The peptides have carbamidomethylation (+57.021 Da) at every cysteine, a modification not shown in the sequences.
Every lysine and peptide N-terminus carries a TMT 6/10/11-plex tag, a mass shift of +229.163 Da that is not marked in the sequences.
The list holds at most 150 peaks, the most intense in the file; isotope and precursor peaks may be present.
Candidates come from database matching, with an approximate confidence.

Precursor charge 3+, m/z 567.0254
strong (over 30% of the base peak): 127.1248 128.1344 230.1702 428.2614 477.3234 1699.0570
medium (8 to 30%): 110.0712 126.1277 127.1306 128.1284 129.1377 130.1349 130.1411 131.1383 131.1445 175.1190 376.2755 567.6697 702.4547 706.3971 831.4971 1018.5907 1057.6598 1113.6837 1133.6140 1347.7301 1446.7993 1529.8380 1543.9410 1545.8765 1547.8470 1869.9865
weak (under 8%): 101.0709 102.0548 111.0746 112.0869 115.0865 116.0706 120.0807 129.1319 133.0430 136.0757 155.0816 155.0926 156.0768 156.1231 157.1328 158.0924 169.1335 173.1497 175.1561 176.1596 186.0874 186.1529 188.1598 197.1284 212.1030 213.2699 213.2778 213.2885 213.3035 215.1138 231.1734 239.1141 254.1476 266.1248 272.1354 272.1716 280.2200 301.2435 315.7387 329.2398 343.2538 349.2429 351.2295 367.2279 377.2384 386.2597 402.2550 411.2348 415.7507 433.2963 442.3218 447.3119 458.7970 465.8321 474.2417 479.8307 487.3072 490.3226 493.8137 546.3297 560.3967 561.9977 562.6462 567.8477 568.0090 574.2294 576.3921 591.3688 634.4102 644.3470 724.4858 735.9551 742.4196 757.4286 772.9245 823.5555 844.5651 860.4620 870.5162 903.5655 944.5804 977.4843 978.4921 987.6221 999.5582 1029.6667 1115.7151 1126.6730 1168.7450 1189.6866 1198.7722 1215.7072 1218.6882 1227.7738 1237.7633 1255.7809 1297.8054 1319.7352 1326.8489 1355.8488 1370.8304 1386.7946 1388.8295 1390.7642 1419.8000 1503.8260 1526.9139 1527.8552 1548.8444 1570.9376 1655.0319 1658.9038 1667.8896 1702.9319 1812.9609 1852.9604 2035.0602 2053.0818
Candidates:
1. VGTKLPNSVLGR 45%
2. anything else 55%
Peak assignments:
112.0869	immonium R-NH3
126.1277	reporter ion
127.1248	reporter ion
127.1306	reporter ion
128.1284	reporter ion
128.1344	reporter ion
129.1319	reporter ion
129.1377	reporter ion
130.1349	reporter ion
130.1411	reporter ion
131.1383	reporter ion
131.1445	reporter ion
158.0924	y1-NH3
175.1190	y1
215.1138	y2-NH3
230.1702	whole tag
231.1734	whole tag iso1
301.2435	a1
329.2398	b1
386.2597	b2
487.3072	b3
742.4196	y7
844.5651	b4
1168.7450	b7
1237.7633	b8-H2O
1255.7809	b8
1370.8304	y11
1699.0570	p

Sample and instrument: Species of origin: Homo sapiens. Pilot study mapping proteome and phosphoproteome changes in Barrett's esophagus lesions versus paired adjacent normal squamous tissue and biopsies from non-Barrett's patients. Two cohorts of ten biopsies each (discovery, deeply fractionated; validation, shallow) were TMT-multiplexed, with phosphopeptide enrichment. Sample conditions: material: esophageal biopsy; multiplexed: Barrett's esophagus, paired adjacent normal and non-Barrett's control biopsies. The digesting enzyme was trypsin. The spectra were recorded on Q Exactive HF-X. Peaks come from MaxQuant's processed lists, in which most multiply charged fragments are given as 1+.